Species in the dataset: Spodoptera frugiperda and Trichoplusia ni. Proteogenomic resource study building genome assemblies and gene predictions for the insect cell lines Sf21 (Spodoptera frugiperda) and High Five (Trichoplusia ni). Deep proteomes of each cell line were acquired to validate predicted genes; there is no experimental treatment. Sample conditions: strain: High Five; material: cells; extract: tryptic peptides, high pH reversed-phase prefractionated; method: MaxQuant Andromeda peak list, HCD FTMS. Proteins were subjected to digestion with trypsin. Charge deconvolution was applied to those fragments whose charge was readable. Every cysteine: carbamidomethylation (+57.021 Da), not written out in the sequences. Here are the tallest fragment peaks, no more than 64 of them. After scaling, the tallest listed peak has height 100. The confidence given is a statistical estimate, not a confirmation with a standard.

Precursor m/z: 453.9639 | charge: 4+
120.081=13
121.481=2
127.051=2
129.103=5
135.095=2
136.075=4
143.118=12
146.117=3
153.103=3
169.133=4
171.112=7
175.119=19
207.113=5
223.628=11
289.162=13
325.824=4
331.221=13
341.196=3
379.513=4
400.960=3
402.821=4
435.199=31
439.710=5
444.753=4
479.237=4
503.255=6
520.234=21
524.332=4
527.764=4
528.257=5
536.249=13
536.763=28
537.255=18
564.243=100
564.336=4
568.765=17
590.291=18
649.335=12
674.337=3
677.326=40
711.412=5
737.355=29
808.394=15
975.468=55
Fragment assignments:
175.119  y1 +R
331.221  y2 +R
223.628  y3^2 +D
520.234  y8^2
568.765  y9^2 +P
379.513  y9^3
435.199  b3 +RYD
564.243  b4 +E
677.326  b5 +L
975.468  y8-CH4SO
536.763  y9-CH4SO^2
536.249  a4
649.335  a5
136.075  imm Y
Leading candidate: RYDELPPM[Oxidation]YADDRR, 99%
Chemical formula: C77H117N23O26S
Theoretical neutral mass: 1811.8261 Da
Share of listed intensity explained: 64%
Protein match: RNA-binding protein 4.1-like isoform X1 (LOC113504925, A0A7E5WR67)
Location: 194-207
Residues the ladder does not order: R1-D3, P7-D11